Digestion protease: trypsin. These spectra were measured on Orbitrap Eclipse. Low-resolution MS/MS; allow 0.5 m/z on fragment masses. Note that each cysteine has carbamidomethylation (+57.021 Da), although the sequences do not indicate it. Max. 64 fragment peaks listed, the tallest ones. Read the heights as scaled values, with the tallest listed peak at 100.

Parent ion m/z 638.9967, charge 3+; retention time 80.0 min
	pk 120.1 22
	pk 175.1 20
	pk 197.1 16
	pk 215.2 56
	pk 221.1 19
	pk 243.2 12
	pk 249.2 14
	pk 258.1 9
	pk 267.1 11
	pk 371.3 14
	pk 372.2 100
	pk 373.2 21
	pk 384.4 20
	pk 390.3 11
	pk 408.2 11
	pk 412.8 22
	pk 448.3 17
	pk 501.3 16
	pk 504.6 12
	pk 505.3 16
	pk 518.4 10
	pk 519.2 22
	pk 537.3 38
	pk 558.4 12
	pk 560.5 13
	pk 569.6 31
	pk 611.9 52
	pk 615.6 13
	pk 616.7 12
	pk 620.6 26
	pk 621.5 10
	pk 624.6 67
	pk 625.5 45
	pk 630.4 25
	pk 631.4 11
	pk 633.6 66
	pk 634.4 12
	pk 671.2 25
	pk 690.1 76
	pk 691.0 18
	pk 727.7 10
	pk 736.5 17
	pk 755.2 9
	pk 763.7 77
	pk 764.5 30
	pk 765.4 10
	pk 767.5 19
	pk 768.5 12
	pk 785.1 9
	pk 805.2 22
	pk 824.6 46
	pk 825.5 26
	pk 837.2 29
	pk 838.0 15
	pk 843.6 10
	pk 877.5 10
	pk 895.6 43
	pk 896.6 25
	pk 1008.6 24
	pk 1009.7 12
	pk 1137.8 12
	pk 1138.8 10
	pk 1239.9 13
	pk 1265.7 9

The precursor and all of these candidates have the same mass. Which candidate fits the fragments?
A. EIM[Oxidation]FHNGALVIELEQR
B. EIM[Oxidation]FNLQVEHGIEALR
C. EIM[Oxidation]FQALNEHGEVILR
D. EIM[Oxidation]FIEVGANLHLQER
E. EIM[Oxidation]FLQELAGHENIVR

Pick E, EIM[Oxidation]FLQELAGHENIVR.

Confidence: almost certain, 99%
Fragment annotation:
120.1  F immonium
175.1  y1
215.2  a2
243.2  b2
372.2  b3-18
373.2  b3-18 M+1
384.4  y6^2
390.3  b3
412.8  y7^2
448.3  y8^2
501.3  y4
519.2  b4-18
537.3  b4
560.5  y10-18^2
569.6  y10^2
630.4  y5
631.4  y5 M+1
633.6  y11^2
690.1  y12^2
763.7  y13^2
767.5  y6
768.5  y6 M+1
824.6  y7
825.5  y7 M+1
837.2  y14^2
877.5  y8-18
895.6  y8
896.6  y8 M+1
1008.6  y9
1009.7  y9 M+1
1137.8  y10
1138.8  y10 M+1
1265.7  y11